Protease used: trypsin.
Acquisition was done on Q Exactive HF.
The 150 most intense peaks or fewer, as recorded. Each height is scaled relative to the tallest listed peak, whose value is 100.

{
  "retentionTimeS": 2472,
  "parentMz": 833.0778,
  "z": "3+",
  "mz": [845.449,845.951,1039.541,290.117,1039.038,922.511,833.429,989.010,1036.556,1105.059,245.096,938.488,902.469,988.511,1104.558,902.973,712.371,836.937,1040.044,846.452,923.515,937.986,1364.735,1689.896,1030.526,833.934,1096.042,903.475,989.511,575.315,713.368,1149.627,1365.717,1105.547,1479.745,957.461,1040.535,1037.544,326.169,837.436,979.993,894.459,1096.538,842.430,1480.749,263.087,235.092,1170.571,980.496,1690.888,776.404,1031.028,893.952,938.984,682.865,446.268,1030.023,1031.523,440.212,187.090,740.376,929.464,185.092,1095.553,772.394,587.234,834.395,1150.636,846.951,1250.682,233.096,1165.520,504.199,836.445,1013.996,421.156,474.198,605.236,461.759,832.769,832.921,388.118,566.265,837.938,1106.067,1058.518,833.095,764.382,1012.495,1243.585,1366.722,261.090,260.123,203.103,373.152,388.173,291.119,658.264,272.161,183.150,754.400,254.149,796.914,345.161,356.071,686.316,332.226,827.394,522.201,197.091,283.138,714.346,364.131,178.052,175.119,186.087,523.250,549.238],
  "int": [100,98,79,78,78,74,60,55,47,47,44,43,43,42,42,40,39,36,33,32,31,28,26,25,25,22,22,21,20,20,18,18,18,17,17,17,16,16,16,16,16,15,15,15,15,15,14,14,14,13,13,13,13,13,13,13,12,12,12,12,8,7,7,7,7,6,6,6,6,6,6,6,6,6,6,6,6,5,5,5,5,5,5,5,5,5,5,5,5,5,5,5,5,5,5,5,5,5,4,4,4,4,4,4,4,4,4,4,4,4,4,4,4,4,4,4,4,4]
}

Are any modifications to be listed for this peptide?
Modifications to report: none.

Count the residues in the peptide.
23 amino acid residues.

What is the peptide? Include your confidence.
1. SAMMTTANPLDNTLNPIHENGKK - 99%

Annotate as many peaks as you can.
  185.092 internal TT-H2O
  186.087 internal AN
  203.103 internal TT
  233.096 internal MT
  235.092 internal MM-CO
  263.087 internal MM
  283.138 internal ANP
  290.117 b3
  291.119 b3 13C
  326.169 internal PLD
  332.226 y3
  421.156 b4
  440.212 internal NPLD
  446.268 y4
  461.759 y8^2
  504.199 b5-H2O
  522.201 b5
  575.315 y5
  605.236 b6-H2O
  682.865 y12^2
  712.371 y6
  713.368 y6 13C
  740.376 y13^2
  796.914 y14^2
  827.394 p-NH3^3
  836.445 y15-H2O^2
  836.937 y15-NH3^2
  837.436 y15-NH3^2 13C
  837.938 y15-NH3^2 13C2
  845.449 y15^2
  845.951 y15^2 13C
  846.452 y15^2 13C2
  846.951 y15^2 13C3
  893.952 y16-NH3^2
  894.459 y16-NH3^2 13C
  902.469 y16^2
  902.973 y16^2 13C
  903.475 y16^2 13C2
  922.511 y8
  923.515 y8 13C
  929.464 y17-NH3^2
  937.986 y17^2
  938.488 y17^2 13C
  938.984 y17^2 13C2
  979.993 y18-NH3^2
  980.496 y18-NH3^2 13C
  988.511 y18^2
  989.010 y18^2 13C
  989.511 y18^2 13C2
  1030.023 y19-H2O^2
  1030.526 y19-NH3^2
  1031.028 y19-NH3^2 13C
  1031.523 y19-NH3^2 13C2
  1036.556 y9
  1039.038 y19^2
  1039.541 y19^2 13C
  1040.044 y19^2 13C2
  1095.553 y20-H2O^2
  1096.042 y20-NH3^2
  1096.538 y20-NH3^2 13C
  1104.558 y20^2
  1105.059 y20^2 13C
  1149.627 y10
  1150.636 y10 13C
  1250.682 y11
  1364.735 y12
  1479.745 y13
  1480.749 y13 13C
  1689.896 y15
  1690.888 y15 13C

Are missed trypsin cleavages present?
Yes: after K22 (1 in all).

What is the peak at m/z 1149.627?
m/z 1149.627: y10, the last 10 residues (LNPIHENGKK), charge 1+.

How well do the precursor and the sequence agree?
Taking 833.0773 as the calculated m/z, the error equals +0.6 ppm.

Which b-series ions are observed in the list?
b3, b4 and b5.